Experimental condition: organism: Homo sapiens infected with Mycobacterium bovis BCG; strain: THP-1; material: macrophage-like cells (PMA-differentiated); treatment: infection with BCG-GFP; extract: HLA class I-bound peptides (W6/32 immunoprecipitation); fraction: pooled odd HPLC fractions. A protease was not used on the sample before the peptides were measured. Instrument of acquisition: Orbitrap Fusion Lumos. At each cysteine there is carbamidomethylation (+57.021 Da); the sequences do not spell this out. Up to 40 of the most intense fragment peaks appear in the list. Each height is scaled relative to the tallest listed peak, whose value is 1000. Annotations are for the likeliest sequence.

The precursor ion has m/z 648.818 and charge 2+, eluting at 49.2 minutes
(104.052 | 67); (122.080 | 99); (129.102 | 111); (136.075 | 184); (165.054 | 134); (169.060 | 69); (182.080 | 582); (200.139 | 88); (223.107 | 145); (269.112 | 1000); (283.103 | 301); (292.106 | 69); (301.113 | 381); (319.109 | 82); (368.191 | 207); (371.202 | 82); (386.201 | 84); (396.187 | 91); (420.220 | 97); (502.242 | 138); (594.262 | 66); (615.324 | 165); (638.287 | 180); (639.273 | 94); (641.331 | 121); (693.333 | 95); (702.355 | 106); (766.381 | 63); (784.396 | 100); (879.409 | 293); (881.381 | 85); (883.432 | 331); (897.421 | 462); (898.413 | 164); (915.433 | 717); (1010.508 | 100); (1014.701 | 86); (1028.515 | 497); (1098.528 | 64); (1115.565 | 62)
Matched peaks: 182.080: y1; 269.112: y2; 641.331: y5; 883.432: y7; 301.113: b3; 784.396: b7; 915.433: b8; 1028.515: b9; 169.060: b2-H2O; 283.103: b3-H2O; 396.187: b4-H2O; 638.287: b6-H2O; 639.273: b6-NH3; 766.381: b7-H2O; 897.421: b8-H2O; 898.413: b8-NH3; 1010.508: b9-H2O; 1098.528: b10-NH3; 371.202: int NQK; 502.242: int NQKM; 104.052: imm M; 136.075: imm Y
Possible peptides:
#1 EGNINQKMISY	99%
Modifications: none
Backbone bonds with an ion: 7 of 10
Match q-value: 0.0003
Source protein: Zinc finger protein 780A (ZNF780A, O75290)
Protein positions: 135-145
Observed mass: 1295.621 Da